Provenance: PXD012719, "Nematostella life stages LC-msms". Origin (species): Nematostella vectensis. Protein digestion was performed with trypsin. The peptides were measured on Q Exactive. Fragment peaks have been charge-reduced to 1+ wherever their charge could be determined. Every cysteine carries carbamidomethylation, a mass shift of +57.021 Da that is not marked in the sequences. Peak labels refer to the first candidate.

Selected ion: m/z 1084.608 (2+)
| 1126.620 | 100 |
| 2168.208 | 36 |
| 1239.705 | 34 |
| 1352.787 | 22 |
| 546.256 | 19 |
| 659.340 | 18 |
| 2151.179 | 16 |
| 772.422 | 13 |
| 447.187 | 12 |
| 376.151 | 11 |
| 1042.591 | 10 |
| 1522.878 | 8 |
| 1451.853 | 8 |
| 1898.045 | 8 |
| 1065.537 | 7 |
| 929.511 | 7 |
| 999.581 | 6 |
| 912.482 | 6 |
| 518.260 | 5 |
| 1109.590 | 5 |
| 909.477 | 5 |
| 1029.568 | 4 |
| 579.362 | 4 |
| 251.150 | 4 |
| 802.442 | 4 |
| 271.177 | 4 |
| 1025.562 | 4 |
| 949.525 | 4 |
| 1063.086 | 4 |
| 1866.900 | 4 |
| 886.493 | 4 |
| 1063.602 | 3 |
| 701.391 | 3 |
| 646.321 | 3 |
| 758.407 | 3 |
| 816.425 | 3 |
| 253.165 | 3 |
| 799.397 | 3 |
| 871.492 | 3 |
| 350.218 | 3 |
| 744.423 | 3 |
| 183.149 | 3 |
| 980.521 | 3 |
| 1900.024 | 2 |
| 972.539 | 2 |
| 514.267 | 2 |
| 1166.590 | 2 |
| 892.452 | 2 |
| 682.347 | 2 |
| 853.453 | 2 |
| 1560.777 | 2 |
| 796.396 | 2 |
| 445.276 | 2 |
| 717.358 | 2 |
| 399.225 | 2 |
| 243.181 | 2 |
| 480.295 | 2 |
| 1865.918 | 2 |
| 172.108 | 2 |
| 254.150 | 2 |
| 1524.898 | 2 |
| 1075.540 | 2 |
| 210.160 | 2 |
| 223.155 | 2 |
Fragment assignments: y4 (445.276) | y7 +GAQ (701.391) | y8 +T (802.442) | y10 +GL (972.539) | y11 +G (1029.568) | y12 +P (1126.620) | y13 +L (1239.705) | y14 +I (1352.787) | y15 +V (1451.853) | y16 +A (1522.878) | y19 +PYD (1898.045) | y19 2+ (949.525) | b1 +(+43.01)-K (172.108) | b2 +V (271.177) | b5 +PYD (646.321) | b6 +A (717.358) | b7 +V (816.425) | b8 +I (929.511) | b9 +L (1042.591) | y12-NH3 (1109.590) | b2-H2O (253.165) | b2-NH3 (254.150) | b3-H2O (350.218) | b4-NH3 (514.267) | b7-NH3 (799.397) | b8-NH3 (912.482) | b9-NH3 (1025.562) | a2 (243.181) | precursor (2168.208) | int(PYD) (376.151) | int(DAVI) (399.225) | int(PYDA) (447.187) | int(PYDAV) (546.256) | int(PYDAVI) (659.340)
Candidate sequences:
#1 (+43.01)-KVPYDAVILPGGLTGAQNLAK 85%
#2 K(+43.01)VPYDAVILPGGLTGAQNLAK 5%
The fragments leave the site open.
Molecular formula: C98H162N26O29
Calculated monoisotopic mass: 2167.2001 Da
Intensity explained: 76%
Backbone bonds with an ion: 12 of 20
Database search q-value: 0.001
Precursor neutral mass: 2167.201 Da